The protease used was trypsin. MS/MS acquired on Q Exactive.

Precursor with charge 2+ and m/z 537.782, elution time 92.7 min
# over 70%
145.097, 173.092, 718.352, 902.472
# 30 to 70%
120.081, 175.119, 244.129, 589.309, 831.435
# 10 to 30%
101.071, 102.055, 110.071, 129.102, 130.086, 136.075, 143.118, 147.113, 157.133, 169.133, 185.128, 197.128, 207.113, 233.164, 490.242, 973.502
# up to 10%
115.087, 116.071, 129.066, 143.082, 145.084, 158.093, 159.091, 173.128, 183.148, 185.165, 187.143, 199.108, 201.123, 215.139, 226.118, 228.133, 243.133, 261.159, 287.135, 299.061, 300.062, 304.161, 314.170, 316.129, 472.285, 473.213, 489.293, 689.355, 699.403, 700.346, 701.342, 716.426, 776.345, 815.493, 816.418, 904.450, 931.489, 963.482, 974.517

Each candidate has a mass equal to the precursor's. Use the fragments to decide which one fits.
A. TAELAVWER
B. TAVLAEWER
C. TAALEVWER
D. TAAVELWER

The answer is C.

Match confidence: 99%
Marked peaks:
- y1, 175.119
- y2, 304.161
- y3, 490.242
- y4, 589.309
- y5, 718.352
- y6, 831.435
- y7, 902.472
- y8, 973.502
- b2, 173.092
- b3, 244.129
- y1-17, 158.093
- y2-17, 287.135
- y3-17, 473.213
- y5-18, 700.346
- b3-18, 226.118
- a2, 145.097
- int AA-28, 115.087
- int AA, 143.082
- int AL-28, 157.133
- int AL, 185.128
- int LE-28, 215.139
- int LE, 243.133
- int ALE, 314.170
- int WE, 316.129
- immonium E, 102.055
- immonium W, 159.091